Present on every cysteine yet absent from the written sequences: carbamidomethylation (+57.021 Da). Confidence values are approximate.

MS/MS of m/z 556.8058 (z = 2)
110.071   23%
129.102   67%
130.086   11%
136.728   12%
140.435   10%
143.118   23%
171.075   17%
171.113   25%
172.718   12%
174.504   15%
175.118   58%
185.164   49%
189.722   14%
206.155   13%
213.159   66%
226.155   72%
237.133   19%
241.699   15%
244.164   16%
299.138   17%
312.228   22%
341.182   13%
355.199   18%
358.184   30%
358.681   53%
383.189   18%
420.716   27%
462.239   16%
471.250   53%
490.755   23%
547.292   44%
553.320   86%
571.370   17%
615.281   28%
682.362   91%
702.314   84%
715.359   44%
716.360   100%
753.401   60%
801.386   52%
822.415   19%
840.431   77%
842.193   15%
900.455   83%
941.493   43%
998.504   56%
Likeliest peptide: VIVVSSESHR 99%
PTMs: none; Elemental formula: C47H81N15O16; Mass error: -1.4 ppm; Intensity explained: 28%; Source protein: WW domain-containing oxidoreductase (WWOX, Q9NZC7); Neutral mass: 1111.597 Da
Annotated peaks: 110.071 = imm(H); 175.118 = y1; 185.164 = a2; 213.159 = b2; 299.138 = y5-H2O^2+; 312.228 = b3; 615.281 = y5; 702.314 = y6; 801.386 = y7; 900.455 = y8
Apparently also in the isolation window: LGTSAEGAHLR (2+), giving 171.113 = b2; 553.320 = y5; 682.362 = y6; 753.401 = y7; 840.431 = y8; 998.504 = y10

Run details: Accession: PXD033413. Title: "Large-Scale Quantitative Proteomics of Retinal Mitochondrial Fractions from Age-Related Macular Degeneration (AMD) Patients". Sample: Homo sapiens. Enzyme: trypsin. Acquisition was done on Orbitrap Fusion Lumos.